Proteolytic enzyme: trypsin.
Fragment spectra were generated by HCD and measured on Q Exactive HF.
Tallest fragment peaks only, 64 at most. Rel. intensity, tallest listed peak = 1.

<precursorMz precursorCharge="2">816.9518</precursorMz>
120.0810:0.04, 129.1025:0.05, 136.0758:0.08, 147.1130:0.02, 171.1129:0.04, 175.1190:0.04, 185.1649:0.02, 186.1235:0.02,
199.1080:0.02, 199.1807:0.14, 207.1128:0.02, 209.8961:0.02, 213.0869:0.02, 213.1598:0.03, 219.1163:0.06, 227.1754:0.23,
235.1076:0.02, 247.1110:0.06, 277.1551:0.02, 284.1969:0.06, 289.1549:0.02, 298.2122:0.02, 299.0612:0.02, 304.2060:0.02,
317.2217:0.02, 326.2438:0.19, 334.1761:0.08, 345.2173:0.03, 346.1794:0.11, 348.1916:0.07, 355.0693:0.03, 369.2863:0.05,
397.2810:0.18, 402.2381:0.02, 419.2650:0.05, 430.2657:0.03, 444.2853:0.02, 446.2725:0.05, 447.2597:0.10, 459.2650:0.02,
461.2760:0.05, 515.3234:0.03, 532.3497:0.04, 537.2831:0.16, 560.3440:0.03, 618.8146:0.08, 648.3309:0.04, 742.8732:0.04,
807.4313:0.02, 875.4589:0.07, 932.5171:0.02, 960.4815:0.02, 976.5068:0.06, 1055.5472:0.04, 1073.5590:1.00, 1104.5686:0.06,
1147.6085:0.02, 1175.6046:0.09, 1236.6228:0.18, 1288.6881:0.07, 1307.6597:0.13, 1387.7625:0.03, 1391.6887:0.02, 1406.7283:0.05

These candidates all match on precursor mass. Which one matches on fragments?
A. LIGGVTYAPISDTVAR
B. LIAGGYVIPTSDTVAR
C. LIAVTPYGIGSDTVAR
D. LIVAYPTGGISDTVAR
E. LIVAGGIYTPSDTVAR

Option D, LIVAYPTGGISDTVAR. Totals of matched b and y ions: 8 for A, 8 for B, 12 for C, 16 for D and 12 for E.

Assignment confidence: confident
Marked peaks:
175.1190  y1
446.2725  y4
648.3309  y6
875.4589  y9
976.5068  y10
1073.5590  y11
537.2831  y11^2
1236.6228  y12
618.8146  y12^2
1307.6597  y13
1406.7283  y14
227.1754  b2
326.2438  b3
397.2810  b4
560.3440  b5
1288.6881  b13
1055.5472  y11-H2O
199.1807  a2
369.2863  a4
532.3497  a5
171.1129  internal-VA
185.1649  internal-IV-CO
199.1080  internal-PT
207.1128  internal-AY-CO
213.1598  internal-IV
235.1076  internal-AY
284.1969  internal-IVA
334.1761  internal-VAY
447.2597  internal-IVAY
136.0758  imm Y
Further peaks fit a co-eluting peptide: M[+15.9949]VVIAGDAFGQVSPVK (2+, m/z 817.43): y1 147.1130, b2 247.1110, b3 346.1794, y4 430.2657, b4 459.2650, y9 932.5171, y11 1104.5686, y12 1175.6046, y14 1387.7625